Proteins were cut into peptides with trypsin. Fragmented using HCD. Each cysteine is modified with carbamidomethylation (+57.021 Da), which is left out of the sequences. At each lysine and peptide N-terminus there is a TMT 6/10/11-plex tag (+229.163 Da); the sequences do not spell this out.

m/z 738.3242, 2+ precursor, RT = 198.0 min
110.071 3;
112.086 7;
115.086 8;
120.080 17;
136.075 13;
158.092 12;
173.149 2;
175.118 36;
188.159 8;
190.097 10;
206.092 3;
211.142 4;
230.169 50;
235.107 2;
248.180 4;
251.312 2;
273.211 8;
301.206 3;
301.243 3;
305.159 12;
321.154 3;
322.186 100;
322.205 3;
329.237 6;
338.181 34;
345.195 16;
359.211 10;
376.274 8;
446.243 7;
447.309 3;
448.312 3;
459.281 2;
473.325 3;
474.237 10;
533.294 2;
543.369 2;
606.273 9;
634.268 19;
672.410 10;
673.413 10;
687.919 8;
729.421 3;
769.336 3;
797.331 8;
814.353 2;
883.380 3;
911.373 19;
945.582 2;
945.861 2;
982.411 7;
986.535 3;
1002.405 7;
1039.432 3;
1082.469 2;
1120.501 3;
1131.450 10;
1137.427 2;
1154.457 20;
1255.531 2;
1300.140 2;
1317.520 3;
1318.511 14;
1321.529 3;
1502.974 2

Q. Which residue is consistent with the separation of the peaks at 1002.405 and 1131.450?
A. The spacing comes out at 129.045. That corresponds to glutamine (Q) with deamidation, residue mass 129.043.

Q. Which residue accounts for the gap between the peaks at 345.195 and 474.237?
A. The distance between the peaks is 129.042, which fits the residue mass of glutamine (Q) with deamidation, 129.043.

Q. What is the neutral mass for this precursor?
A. By the relation M = (m/z − 1.00728) × 2, M is 1474.634 Da.

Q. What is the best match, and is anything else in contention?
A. DQ(deam)CYNAGDFR - secure, 99%

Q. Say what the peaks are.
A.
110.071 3 [?];
112.086 7 [immonium R-NH3];
115.086 8 [?];
120.080 17 [immonium F];
136.075 13 [immonium Y];
158.092 12 [y1-NH3];
173.149 2 [?];
175.118 36 [y1];
188.159 8 [?];
190.097 10 [?];
206.092 3 [?];
211.142 4 [?];
230.169 50 [tag ion];
235.107 2 [?];
248.180 4 [?];
251.312 2 [?];
273.211 8 [?];
301.206 3 [?];
301.243 3 [?];
305.159 12 [y2-NH3];
321.154 3 [?];
322.186 100 [y2];
322.205 3 [?];
329.237 6 [?];
338.181 34 [?];
345.195 16 [b1];
359.211 10 [?];
376.274 8 [?];
446.243 7 [a2];
447.309 3 [?];
448.312 3 [?];
459.281 2 [?];
473.325 3 [?];
474.237 10 [b2];
533.294 2 [?];
543.369 2 [?];
606.273 9 [a3];
634.268 19 [b3];
672.410 10 [?];
673.413 10 [?];
687.919 8 [?];
729.421 3 [?];
769.336 3 [a4];
797.331 8 [b4];
814.353 2 [?];
883.380 3 [a5];
911.373 19 [b5];
945.582 2 [?];
945.861 2 [?];
982.411 7 [b6];
986.535 3 [?];
1002.405 7 [y8];
1039.432 3 [b7];
1082.469 2 [?];
1120.501 3 [?];
1131.450 10 [y9];
1137.427 2 [b8-NH3];
1154.457 20 [b8];
1255.531 2 [?];
1300.140 2 [?];
1317.520 3 [?];
1318.511 14 [?];
1321.529 3 [?];
1502.974 2 [?]

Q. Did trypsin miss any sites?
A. Zero.

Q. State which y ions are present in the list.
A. y1, y2, y8 and y9.

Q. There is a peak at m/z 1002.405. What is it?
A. The ion y8 gives the peak at m/z 1002.405; it corresponds to the last 8 residues (CYNAGDFR), charge 1+.

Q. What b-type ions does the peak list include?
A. b1, b2, b3, b4, b5, b6, b7 and b8.